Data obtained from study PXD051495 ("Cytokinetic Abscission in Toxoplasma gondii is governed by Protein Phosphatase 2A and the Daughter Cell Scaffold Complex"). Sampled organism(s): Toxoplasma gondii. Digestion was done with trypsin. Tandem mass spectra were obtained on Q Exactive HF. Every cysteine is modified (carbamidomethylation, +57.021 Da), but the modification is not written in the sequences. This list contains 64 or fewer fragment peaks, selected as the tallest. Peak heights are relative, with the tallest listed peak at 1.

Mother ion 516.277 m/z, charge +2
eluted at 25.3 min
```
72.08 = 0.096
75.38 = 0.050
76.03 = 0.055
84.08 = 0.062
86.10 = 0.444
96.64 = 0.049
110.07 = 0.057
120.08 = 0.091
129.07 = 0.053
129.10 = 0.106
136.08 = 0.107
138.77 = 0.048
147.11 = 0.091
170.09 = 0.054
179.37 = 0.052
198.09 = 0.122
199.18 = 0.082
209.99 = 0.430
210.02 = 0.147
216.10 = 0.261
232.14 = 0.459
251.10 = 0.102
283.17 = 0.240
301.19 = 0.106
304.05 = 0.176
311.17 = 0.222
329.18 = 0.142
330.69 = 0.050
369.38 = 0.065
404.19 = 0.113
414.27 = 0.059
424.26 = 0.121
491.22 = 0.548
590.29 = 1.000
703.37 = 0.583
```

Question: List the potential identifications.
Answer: {"GGTLLVSGDGR": "99%"}

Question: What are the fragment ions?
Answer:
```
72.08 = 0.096 V immonium
75.38 = 0.050 ?
76.03 = 0.055 ?
84.08 = 0.062 ?
86.10 = 0.444 L/I immonium
96.64 = 0.049 ?
110.07 = 0.057 ?
120.08 = 0.091 ?
129.07 = 0.053 ?
129.10 = 0.106 ?
136.08 = 0.107 ?
138.77 = 0.048 ?
147.11 = 0.091 ?
170.09 = 0.054 ?
179.37 = 0.052 ?
198.09 = 0.122 b(3)-H2O
199.18 = 0.082 ?
209.99 = 0.430 ?
210.02 = 0.147 ?
216.10 = 0.261 b(3)
232.14 = 0.459 y(2)
251.10 = 0.102 ?
283.17 = 0.240 ?
301.19 = 0.106 a(4)
304.05 = 0.176 ?
311.17 = 0.222 b(4)-H2O
329.18 = 0.142 b(4)
330.69 = 0.050 ?
369.38 = 0.065 ?
404.19 = 0.113 y(4)
414.27 = 0.059 ?
424.26 = 0.121 b(5)-H2O
491.22 = 0.548 y(5)
590.29 = 1.000 y(6)
703.37 = 0.583 y(7)
```

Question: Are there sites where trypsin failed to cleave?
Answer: No missed sites.